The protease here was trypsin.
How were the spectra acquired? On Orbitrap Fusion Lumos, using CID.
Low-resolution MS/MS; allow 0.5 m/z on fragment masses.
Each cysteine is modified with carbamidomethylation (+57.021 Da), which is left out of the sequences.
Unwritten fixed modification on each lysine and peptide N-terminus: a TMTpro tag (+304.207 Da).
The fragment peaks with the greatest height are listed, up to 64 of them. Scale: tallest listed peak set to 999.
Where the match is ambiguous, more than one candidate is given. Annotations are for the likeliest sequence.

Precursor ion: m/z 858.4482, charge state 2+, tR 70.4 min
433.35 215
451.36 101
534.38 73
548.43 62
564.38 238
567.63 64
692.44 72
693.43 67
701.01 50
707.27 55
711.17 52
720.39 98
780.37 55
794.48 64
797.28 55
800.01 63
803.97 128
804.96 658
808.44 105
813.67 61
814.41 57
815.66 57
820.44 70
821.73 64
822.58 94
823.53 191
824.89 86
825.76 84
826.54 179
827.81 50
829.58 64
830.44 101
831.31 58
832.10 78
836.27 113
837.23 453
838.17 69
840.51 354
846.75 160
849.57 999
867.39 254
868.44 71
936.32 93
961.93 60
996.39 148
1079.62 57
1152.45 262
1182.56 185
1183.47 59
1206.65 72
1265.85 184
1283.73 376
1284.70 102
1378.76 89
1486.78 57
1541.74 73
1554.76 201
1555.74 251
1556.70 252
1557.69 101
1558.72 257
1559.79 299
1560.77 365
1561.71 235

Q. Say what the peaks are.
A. 433.35 = b1; 451.36 = y3; 534.38 = b2; 564.38 = y4; 692.44 = a3; 720.39 = b3; 780.37 = y6; 867.39 = y7; 868.44 = y7 M+1; 936.32 = b5; 996.39 = y8; 1152.45 = b7; 1182.56 = y9; 1183.47 = y9 M+1; 1265.85 = b8; 1283.73 = y10; 1284.70 = y10 M+1; 1378.76 = b9; 1541.74 = b10

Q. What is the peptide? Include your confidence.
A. QTWESSEILYR (0.99)

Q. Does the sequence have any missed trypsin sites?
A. It has none.

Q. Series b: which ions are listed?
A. b1, b2, b3, b5, b7, b8, b9 and b10.

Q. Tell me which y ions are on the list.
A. y3, y4, y6, y7, y8, y9 and y10.